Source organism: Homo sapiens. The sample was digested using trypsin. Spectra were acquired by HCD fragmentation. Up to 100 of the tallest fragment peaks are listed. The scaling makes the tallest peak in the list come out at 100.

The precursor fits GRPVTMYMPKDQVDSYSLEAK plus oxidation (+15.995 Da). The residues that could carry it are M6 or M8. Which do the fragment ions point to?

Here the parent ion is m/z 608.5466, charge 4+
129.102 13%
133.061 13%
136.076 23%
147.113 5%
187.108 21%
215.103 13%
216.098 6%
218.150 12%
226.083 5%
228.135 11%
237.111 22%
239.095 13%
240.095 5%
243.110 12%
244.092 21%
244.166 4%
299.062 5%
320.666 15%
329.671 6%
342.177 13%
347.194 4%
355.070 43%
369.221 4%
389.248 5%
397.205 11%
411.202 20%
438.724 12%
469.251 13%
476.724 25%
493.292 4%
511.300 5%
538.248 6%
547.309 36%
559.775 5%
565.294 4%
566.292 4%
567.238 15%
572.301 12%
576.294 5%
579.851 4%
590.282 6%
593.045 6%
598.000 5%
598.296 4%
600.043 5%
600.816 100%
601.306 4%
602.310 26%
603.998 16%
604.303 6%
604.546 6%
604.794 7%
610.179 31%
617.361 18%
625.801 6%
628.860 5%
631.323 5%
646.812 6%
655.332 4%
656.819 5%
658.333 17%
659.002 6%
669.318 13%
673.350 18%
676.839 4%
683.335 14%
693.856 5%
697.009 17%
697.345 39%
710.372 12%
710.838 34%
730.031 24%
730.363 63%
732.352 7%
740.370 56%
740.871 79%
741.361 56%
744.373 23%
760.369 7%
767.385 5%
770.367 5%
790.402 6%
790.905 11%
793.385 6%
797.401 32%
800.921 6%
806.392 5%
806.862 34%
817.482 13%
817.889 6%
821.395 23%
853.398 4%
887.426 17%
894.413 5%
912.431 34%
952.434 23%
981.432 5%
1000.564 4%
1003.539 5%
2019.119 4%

The modification lies on M6, hence GRPVTM[+15.9949]YMPKDQVDSYSLEAK. Supporting ion data: b7(2+) at 411.202, b6 at 658.333 and b7 at 821.395. Fit: M6, not M8.

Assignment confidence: secure
Peak labels: 740.87 y13(2+)+i, 740.37 y13(2+), 547.31 y5, 912.43 y8, 710.84 b12(2+), 797.40 y7, 476.72 b8(2+), 821.40 b7, 136.08 Imm-Y, 952.43 b8, 411.20 b7(2+), 658.33 b6, 887.43 y15(2+), 320.67 b6-18(2+), 683.34 y12-17(2+), 129.10 y1-18, 710.37 y6, 218.15 y2, 760.37 b13(2+), 329.67 b6(2+), 646.81 b11(2+), 817.89 b14(2+), 511.30 b5, 147.11 y1, 894.41 y8-18, 493.29 b5-18, 347.19 y3